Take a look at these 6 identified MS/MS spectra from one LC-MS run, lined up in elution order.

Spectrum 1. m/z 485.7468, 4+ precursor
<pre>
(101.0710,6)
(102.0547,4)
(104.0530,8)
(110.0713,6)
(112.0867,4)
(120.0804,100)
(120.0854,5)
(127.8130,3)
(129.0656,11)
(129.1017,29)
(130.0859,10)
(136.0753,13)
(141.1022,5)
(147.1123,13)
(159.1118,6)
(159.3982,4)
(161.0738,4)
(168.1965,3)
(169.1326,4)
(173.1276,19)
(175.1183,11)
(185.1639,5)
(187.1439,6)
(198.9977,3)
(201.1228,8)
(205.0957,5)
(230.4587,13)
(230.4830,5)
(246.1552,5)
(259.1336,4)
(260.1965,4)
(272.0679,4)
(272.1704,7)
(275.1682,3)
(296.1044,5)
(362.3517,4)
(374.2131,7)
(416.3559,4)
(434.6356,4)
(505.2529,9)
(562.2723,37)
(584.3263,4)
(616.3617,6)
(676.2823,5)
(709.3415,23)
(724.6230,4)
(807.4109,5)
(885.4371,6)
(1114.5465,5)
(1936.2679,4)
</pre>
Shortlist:
- KDDRTGTGTLSVFGMQAR, 90%
Fragment ions:
y1 +R 175.1183
y2 +A 246.1552
y3 +Q 374.2131
y4 +M 505.2529
y5 +G 562.2723
y6 +F 709.3415
b11-H2O 1114.5465
int(LS-CO) 173.1276
int(LS) 201.1228
int(FG) 205.0957
imm(Q) 101.0710
imm(M) 104.0530
imm(R-NH3) 112.0867
imm(F) 120.0804

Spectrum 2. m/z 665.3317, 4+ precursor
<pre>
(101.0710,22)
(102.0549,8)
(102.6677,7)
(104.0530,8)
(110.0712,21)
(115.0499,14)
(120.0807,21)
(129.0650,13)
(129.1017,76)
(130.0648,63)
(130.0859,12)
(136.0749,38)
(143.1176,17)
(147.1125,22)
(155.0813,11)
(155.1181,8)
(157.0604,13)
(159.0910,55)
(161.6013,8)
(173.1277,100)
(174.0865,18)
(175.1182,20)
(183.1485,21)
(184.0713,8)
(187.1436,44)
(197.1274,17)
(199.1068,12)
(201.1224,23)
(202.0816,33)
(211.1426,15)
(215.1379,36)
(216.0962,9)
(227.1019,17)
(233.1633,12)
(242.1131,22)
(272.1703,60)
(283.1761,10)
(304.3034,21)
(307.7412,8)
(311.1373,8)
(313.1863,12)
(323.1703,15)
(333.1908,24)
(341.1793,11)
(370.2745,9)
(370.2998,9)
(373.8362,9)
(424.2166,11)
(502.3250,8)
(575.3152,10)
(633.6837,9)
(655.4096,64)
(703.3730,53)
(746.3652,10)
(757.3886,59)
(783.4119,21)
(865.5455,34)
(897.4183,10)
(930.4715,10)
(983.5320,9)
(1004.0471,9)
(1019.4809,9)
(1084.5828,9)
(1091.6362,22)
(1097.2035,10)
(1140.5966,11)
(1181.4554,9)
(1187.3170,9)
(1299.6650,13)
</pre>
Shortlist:
- NSDSKLTWSPGSVTNTSLAHELWK, 90%
Fragment ions:
y1 +K 147.1125
y2 +W 333.1908
y4 +EL 575.3152
y6 +AH 783.4119
y8 +SL 983.5320
y9 +T 1084.5828
y11 +TN 1299.6650
b2 +NS 202.0816
b7 746.3652
b9 +WS 1019.4809
y1-H2O 129.1017
y1-NH3 130.0859
b2-H2O 184.0713
a2 174.0865
int(SPG) 242.1131
int(PGSV) 341.1793
imm(E) 102.0549
imm(H) 110.0712
imm(W) 159.0910

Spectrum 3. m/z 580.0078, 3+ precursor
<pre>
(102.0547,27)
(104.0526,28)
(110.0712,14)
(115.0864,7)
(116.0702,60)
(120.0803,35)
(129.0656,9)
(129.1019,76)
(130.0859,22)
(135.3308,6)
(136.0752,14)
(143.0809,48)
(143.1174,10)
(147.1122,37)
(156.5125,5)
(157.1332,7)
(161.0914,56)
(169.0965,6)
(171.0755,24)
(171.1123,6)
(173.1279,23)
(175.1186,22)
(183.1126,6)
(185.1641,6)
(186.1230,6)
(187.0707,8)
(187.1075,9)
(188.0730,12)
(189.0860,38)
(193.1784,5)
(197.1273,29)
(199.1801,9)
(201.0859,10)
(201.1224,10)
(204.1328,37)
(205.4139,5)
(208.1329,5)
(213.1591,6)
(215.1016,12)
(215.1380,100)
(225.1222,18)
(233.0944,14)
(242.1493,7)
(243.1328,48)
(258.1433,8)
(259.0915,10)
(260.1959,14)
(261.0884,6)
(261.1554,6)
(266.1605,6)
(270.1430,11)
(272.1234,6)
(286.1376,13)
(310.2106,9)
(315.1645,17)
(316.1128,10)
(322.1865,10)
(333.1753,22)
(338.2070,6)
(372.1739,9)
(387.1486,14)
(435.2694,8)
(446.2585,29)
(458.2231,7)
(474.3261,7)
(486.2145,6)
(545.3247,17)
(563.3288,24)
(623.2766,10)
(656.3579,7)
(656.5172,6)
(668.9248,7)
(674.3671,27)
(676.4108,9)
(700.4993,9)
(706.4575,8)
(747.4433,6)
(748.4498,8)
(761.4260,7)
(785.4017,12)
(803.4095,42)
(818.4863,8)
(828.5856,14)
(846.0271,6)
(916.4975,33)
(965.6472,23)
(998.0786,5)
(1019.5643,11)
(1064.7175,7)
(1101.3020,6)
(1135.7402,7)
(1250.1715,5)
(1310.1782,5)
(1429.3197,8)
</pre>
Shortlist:
- STVDAEAVHKLLTLIK, 99%
Fragment ions:
y1 +K 147.1122
y2 +I 260.1959
y4 +TL 474.3261
y6 +LL 700.4993
y7 +K 828.5856
y8 +H 965.6472
y9 +V 1064.7175
b2 +ST 189.0860
y1-H2O 129.1019
y1-NH3 130.0859
b2-H2O 171.0755
b3-H2O 270.1430
b13-H2O 2+ 674.3671
a2 161.0914
int(AEA) 272.1234
int(VDA) 286.1376
int(DAE) 316.1128
int(DAEA) 387.1486
imm(E) 102.0547
imm(H) 110.0712

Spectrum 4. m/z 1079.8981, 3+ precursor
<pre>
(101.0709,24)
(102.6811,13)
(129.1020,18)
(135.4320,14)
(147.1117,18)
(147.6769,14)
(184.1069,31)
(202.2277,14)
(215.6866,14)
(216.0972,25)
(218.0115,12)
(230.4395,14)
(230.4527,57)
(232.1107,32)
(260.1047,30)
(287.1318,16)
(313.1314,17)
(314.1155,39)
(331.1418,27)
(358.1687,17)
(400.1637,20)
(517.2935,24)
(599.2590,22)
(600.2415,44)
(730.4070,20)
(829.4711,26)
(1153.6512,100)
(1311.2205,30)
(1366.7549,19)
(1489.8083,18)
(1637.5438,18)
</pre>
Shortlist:
- QMASQAPAVNTLTESTLKNVPQVVNVQELK, 90%
Fragment ions:
y1 +K 147.1117
y4 +QEL 517.2935
y6 +NV 730.4070
y7 +V 829.4711
y10 +PQV 1153.6512
y12 +NV 1366.7549
y24 2+ 1311.2205
b2 +QM 260.1047
b3 +A 331.1418
y1-H2O 129.1020
b3-H2O 313.1314
b3-NH3 314.1155
b4-H2O 400.1637
b6-H2O 599.2590
b6-NH3 600.2415
a1 101.0709
a2 232.1107
int(SQ) 216.0972
int(ASQ) 287.1318
int(ASQA) 358.1687

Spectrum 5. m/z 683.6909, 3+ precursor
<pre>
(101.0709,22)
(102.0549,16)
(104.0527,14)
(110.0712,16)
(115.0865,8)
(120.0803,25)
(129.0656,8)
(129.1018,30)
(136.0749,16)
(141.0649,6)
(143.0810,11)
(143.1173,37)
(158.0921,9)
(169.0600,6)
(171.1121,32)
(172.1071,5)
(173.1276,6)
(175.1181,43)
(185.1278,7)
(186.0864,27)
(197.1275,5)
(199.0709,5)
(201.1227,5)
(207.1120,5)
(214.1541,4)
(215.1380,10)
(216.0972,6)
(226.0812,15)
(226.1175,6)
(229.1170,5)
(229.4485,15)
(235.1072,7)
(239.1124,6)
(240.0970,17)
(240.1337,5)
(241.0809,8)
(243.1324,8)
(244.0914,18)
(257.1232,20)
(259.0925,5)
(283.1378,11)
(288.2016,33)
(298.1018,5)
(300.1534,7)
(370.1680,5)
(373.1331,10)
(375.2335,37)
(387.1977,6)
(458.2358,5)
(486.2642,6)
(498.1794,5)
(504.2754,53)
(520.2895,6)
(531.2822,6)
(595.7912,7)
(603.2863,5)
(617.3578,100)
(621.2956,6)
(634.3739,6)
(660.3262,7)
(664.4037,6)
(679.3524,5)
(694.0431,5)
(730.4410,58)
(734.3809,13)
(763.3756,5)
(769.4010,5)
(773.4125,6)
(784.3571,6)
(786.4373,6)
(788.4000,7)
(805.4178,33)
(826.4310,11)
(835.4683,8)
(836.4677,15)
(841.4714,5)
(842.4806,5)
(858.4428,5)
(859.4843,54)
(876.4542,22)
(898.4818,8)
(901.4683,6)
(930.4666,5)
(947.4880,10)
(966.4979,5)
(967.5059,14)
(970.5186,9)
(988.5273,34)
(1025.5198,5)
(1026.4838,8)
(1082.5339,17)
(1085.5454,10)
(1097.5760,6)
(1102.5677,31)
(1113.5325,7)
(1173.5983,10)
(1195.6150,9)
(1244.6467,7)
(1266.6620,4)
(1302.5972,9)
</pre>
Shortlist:
- GSNKSFLAAANEEILESIR, 99%
Fragment ions:
y1 +R 175.1181
y2 +I 288.2016
y3 +S 375.2335
y4 +E 504.2754
y5 +L 617.3578
y6 +I 730.4410
y7 +E 859.4843
y8 +E 988.5273
y9 +N 1102.5677
y10 +A 1173.5983
y11 +A 1244.6467
b4 387.1977
b6 +SF 621.2956
b7 +L 734.3809
b8 +A 805.4178
b9 +A 876.4542
b10 +A 947.4880
b12 2+ +NE 595.7912
y1-NH3 158.0921
y4-H2O 486.2642
y7-H2O 841.4714
y8-H2O 970.5186
y9-NH3 1085.5454
b4-NH3 370.1680
b6-H2O 603.2863
b9-H2O 858.4428
b10-NH3 930.4666
b13-NH3 1302.5972
int(AA-CO) 115.0865
int(AA) 143.0810
int(SI-CO) 173.1276
int(LA) 185.1278
int(AN) 186.0864
int(SI) 201.1227
int(SF-CO) 207.1120
int(EI-CO) 215.1380
int(NE-CO) 216.0972
int(NE-H2O) 226.0812
int(SF) 235.1072
int(EE-H2O) 241.0809
int(EI) 243.1324
int(NE) 244.0914
int(AAN) 257.1232
int(EE) 259.0925
int(NEE) 373.1331
imm(E) 102.0549
imm(F) 120.0803
y7-H2O 13C 842.4806

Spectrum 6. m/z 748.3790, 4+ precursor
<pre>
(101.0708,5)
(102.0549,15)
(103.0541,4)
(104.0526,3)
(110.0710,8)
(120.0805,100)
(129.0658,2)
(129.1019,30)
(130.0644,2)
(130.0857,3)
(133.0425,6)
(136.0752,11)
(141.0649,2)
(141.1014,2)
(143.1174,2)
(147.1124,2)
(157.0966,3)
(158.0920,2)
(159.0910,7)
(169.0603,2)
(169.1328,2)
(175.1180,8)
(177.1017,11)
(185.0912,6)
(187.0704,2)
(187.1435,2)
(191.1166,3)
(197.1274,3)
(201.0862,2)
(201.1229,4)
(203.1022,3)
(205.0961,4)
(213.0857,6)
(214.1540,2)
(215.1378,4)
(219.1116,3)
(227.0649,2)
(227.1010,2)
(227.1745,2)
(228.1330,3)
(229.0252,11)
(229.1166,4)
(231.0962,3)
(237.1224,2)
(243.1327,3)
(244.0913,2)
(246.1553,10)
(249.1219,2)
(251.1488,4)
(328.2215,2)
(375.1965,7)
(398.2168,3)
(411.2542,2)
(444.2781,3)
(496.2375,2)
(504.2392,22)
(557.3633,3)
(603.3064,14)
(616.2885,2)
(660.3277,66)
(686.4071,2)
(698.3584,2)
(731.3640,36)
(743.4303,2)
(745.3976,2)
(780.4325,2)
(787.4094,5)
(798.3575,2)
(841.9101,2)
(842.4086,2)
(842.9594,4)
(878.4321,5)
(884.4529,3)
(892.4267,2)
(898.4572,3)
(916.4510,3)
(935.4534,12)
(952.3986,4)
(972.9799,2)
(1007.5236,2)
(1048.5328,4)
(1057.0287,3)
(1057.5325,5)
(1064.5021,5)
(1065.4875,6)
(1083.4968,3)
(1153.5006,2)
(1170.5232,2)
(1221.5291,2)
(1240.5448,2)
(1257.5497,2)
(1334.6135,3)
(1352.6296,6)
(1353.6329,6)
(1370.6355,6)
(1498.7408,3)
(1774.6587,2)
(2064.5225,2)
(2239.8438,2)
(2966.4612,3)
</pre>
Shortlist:
- ETTESLHGDISSLKTTLLEGFAGVEEAR, 99%
Fragment ions:
y1 +R 175.1180
y2 +A 246.1553
y3 +E 375.1965
y4 +E 504.2392
y5 +V 603.3064
y6 +G 660.3277
y7 +A 731.3640
y8 +F 878.4321
y9 +G 935.4534
y10 +E 1064.5021
b2 +ET 231.0962
b7 798.3575
b10 +GDI 1083.4968
b11 +S 1170.5232
b12 +S 1257.5497
b13 +L 1370.6355
b14 +K 1498.7408
b20 2+ 1057.0287
y1-NH3 158.0920
b2-H2O 213.0857
b9-H2O 952.3986
b10-H2O 1065.4875
b13-H2O 1352.6296
b16-H2O 2+ 841.9101
b16-NH3 2+ 842.4086
b17-H2O 2+ 898.4572
a1 102.0549
a2 203.1022
int(AG-CO) 101.0708
int(AG) 129.0658
int(GV-CO) 129.1019
int(GV) 157.0966
int(EG-H2O) 169.0603
int(GF-CO) 177.1017
int(EG) 187.0704
int(TL-CO) 187.1435
int(FA-CO) 191.1166
int(TL-H2O) 197.1274
int(EA) 201.0862
int(SL) 201.1229
int(GF) 205.0961
int(TL) 215.1378
int(FA) 219.1116
int(LL) 227.1745
int(AGV) 228.1330
int(DI) 229.1166
int(LE) 243.1327
int(LH) 251.1488
int(TLL) 328.2215
int(LKTT) 444.2781
imm(H) 110.0710
imm(F) 120.0805
b20 2+ 13C 1057.5325
b13-H2O 13C 1353.6329

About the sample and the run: The sample analysed here came from Homo sapiens. Recorded for this sample: strain: HEK293T; material: cells, streptavidin pull-down of biotinylated proteins; treatment: biotin; dose: 500 µM biotin; time: 0.5 h biotin labelling; medium: DMEM with 10% fetal bovine serum. Protease for the digest: trypsin. Instrument: LTQ Orbitrap Velos; fragmentation: HCD.